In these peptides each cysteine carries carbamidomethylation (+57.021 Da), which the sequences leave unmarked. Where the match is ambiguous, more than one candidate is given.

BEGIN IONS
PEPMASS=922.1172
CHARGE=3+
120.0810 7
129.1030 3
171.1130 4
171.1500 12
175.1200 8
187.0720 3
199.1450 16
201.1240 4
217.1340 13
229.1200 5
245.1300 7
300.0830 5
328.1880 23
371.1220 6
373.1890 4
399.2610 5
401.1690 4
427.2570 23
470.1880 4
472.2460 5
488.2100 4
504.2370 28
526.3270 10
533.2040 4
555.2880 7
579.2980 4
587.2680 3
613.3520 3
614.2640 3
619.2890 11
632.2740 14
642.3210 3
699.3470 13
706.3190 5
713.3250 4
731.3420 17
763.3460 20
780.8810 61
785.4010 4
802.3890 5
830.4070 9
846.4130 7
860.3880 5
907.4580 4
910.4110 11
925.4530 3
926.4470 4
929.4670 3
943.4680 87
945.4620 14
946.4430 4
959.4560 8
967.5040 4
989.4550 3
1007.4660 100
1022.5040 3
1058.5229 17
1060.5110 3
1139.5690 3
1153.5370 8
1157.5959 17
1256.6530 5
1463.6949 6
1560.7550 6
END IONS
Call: VVEVVSGDCLVVADDSIPFGSPM(ox)AER 99%
Mods: oxidation on M23; Monoisotopic mass: 2763.3095 Da; Precursor error: +7.3 ppm; Share of listed intensity explained: 68%; Backbone bonds with an ion: 15 of 25; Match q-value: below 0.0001
Explained peaks: 120.0810 [imm. F] | 171.1130 [int. VA] | 171.1500 [a2] | 175.1200 [y1] | 187.0720 [int. AD] | 199.1450 [b2] | 201.1240 [int. SI] | 217.1340 [int. PF-CO] | 229.1200 [int. VE] | 245.1300 [int. PF] | 328.1880 [b3] | 373.1890 [int. CLV] | 399.2610 [a4] | 401.1690 [int. VADD] | 427.2570 [b4] | 504.2370 [y9^2] | 526.3270 [b5] | 555.2880 [y5-CH4SO] | 613.3520 [b6] | 619.2890 [y5] | 642.3210 [y6-CH4SO] | 699.3470 [y7-CH4SO] | 706.3190 [y6] | 763.3460 [y7] | 785.4010 [b8] | 846.4130 [y8-CH4SO] | 910.4110 [y8] | 943.4680 [y9-CH4SO] | 989.4550 [y9-H2O] | 1007.4660 [y9] | 1058.5229 [b10] | 1139.5690 [b11-H2O] | 1157.5959 [b11] | 1256.6530 [b12]

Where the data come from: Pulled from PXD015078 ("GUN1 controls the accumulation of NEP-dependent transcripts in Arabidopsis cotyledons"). Sample: Arabidopsis thaliana. Experimental condition: strain: Col-0; genotype: wild type; material: seedlings (cotyledons); treatment: lincomycin; time: 6 days after sowing; extract: soluble protein fraction. The sample was digested using trypsin. Acquisition instrument: Q Exactive.